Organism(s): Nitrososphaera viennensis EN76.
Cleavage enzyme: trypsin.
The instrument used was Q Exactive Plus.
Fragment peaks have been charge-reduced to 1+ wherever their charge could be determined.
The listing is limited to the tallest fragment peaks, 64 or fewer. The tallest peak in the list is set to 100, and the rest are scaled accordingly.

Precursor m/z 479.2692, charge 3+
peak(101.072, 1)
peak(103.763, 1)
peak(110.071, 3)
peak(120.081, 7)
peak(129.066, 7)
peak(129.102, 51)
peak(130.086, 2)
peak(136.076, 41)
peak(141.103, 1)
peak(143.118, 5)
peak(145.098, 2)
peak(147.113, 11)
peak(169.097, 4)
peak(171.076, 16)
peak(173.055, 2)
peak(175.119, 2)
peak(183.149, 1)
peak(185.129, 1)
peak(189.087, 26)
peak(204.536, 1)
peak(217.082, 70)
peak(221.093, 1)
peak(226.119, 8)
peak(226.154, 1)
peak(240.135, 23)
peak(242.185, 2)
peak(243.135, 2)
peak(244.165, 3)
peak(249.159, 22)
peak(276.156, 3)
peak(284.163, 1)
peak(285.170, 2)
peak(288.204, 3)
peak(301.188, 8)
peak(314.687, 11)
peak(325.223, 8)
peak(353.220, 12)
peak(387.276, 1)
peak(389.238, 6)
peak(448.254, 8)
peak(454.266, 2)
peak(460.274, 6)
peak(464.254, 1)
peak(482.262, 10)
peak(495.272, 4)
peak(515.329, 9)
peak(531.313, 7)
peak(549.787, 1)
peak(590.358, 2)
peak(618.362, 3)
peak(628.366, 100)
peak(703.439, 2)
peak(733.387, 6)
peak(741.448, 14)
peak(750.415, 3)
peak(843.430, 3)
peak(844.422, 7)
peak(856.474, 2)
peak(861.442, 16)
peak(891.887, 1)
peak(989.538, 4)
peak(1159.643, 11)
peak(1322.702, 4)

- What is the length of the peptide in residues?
  13 residues.

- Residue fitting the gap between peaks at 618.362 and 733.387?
  Delta = 115.025; match: aspartate (D) (residue mass 115.027).

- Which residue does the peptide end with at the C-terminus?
  Lysine, written K.

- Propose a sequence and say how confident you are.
  LYGLKQDGIFGPK
Match probability: 99%

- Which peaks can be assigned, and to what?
  147.113 = y1; 244.165 = y2; 301.188 = y3; 448.254 = y4; 618.362 = y6; 733.387 = y7; 861.442 = y8; 989.538 = y9; 495.272 = y9 2+; 1159.643 = y11; 1322.702 = y12; 129.102 = y1-H2O; 130.086 = y1-NH3; 226.154 = y2-H2O; 284.163 = y3-NH3; 843.430 = y8-H2O; 844.422 = y8-NH3; 249.159 = a2; 101.072 = imm(Q); 120.081 = imm(F); 136.076 = imm(Y)

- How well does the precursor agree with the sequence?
  The theoretical m/z is 479.2696, which gives an error of -0.9 ppm.

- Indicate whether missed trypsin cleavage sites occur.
  1, C-terminal to K5.